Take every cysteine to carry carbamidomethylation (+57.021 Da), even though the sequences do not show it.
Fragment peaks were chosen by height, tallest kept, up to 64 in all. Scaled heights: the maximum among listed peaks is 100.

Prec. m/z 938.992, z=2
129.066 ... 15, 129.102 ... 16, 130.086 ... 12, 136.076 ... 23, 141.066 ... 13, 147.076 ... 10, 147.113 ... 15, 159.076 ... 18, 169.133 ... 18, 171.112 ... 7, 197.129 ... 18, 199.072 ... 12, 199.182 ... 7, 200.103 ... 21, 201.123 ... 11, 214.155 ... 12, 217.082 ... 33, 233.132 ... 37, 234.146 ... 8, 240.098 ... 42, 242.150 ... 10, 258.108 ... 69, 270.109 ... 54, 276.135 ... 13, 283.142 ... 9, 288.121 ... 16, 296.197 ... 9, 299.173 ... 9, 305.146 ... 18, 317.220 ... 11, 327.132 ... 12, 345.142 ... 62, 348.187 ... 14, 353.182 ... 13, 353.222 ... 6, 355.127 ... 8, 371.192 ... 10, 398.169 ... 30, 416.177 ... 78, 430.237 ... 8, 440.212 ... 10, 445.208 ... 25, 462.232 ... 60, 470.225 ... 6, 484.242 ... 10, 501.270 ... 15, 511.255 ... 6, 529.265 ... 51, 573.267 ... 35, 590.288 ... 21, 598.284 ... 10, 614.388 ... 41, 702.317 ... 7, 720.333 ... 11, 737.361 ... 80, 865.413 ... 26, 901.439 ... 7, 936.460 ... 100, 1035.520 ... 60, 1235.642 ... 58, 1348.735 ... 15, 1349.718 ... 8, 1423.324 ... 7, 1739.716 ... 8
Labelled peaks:
- y1 +K, 147.11
- y2 +S, 234.15
- y3 +N, 348.19
- y4 +N, 462.23
- y5 +Q, 590.29
- y6 +F, 737.36
- y7 +Q, 865.41
- y8 +A, 936.46
- y9 +V, 1035.52
- y11 +SL, 1235.64
- y12 +L, 1348.74
- b2 +AS, 159.08
- b3 +E, 288.12
- b4 +Q, 416.18
- b5 +I, 529.27
- y1-H2O, 129.10
- y1-NH3, 130.09
- y4-NH3, 445.21
- y5-NH3, 573.27
- y6-NH3, 720.33
- b2-H2O, 141.07
- b3-H2O, 270.11
- b4-H2O, 398.17
- b5-H2O, 511.26
- a5, 501.27
- int. VA, 171.11
- int. SE-H2O, 199.07
- int. AQ, 200.10
- int. LS, 201.12
- int. QI-CO, 214.16
- int. SE, 217.08
- int. EQ-H2O, 240.10
- int. QI, 242.15
- int. EQ, 258.11
- int. QF, 276.14
- int. VAQ, 299.17
- int. SEQ-H2O, 327.13
- int. SEQ, 345.14
- int. EQI-H2O, 353.18
- int. EQI, 371.19
Putative peptide: ASEQILSLVAQFQNNSK
ID confidence: very strong
Modified residues: none | Elemental formula: C81H133N23O28 | Calculated mass: 1875.9690 Da | Backbone bonds with an ion: 14 of 16 | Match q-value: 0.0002 | Protein match: Malonyl-CoA decarboxylase, mitochondrial (Mlycd, Q99J39) | Organism: Mus musculus | Precursor neutral mass: 1875.969 Da

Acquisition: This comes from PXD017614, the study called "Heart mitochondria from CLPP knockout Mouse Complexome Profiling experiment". The sample material stems from Mus musculus. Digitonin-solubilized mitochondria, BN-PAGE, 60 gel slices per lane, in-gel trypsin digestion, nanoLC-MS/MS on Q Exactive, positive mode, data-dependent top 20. Experimental condition: material: heart mitochondria; extract: digitonin, BN-PAGE gel slices. Digestion: trypsin. Tandem mass spectra were obtained on Q Exactive. Peaks come from MaxQuant's processed lists, in which most multiply charged fragments are given as 1+.